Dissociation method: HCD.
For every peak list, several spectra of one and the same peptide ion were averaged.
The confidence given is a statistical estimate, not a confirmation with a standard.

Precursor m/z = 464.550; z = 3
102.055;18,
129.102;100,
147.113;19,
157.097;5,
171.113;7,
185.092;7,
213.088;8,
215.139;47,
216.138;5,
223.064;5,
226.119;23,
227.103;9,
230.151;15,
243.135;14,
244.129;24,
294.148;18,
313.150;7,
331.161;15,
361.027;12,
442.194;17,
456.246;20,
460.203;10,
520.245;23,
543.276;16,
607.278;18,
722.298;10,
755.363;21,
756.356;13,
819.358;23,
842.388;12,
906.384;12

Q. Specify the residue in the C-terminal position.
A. Lysine, i.e. K.

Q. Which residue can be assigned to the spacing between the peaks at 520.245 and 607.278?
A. gap=87.033; residue=serine (S); residue mass=87.032

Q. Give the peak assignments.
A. imm(E) at 102.055, y1-H2O at 129.102, y1 at 147.113, a2 at 215.139, y2-CH4SO at 230.151, b2 at 243.135, y2 at 294.148, int. GK[Carboxymethyl]S-H2O at 313.150, int. GK[Carboxymethyl]S at 331.161, y4-CH4SO at 456.246, int. EGK[Carboxymethyl]S at 460.203, y4 at 520.245, y5-CH4SO at 543.276, y5 at 607.278, y6 at 722.298, y7-CH4SO at 755.363, y7-CH4SO iso1 at 756.356, y7 at 819.358, y8-CH4SO at 842.388, y8 at 906.384

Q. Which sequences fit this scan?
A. {"LEGK[Carboxymethyl]SPDSPEM[Oxidation]K": "near certain"}

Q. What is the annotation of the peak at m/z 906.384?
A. It is y8 at m/z 906.384: the last 8 residues (SPDSPEMK), charge 1+.